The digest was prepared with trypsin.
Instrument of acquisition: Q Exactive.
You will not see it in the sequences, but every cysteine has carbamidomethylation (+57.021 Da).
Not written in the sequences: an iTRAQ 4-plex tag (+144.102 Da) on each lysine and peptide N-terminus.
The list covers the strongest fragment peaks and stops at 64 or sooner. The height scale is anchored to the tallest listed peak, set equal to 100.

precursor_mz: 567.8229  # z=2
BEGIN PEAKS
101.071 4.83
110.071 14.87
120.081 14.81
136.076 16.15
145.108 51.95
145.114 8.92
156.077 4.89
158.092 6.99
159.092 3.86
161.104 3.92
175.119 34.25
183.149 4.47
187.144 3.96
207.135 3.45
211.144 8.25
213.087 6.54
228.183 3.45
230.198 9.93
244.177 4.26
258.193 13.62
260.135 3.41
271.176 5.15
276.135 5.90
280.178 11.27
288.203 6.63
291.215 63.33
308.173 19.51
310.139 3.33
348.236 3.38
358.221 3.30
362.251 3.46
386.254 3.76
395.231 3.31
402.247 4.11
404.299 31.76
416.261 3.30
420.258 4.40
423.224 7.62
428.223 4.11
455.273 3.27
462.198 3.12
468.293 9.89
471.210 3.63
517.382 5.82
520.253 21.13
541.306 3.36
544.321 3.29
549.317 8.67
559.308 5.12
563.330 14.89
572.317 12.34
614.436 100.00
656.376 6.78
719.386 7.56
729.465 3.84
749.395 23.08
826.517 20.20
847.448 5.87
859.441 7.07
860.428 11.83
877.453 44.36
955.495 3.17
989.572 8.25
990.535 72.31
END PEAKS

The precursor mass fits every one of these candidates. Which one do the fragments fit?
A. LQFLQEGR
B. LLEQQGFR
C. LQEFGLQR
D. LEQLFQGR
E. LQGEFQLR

The peptide is LQGEFQLR (E). Matched b and y ions by option: 5 for A, 3 for B, 7 for C, 3 for D and 11 for E.

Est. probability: 99%
Peak annotations: 101.071: Q immonium | 120.081: F immonium | 145.108: intact tag | 158.092: y(1)-NH3 | 175.119: y(1) | 230.198: a(1) | 258.193: b(1) | 271.176: y(2)-NH3 | 288.203: y(2) | 386.254: b(2) | 416.261: y(3) | 462.198: int. QGEF | 544.321: a(4) | 559.308: prec-NH3^2 | 563.330: y(4) | 572.317: b(4) | 719.386: b(5) | 749.395: y(6) | 847.448: b(6) | 859.441: y(7)-H2O | 860.428: y(7)-NH3 | 877.453: y(7)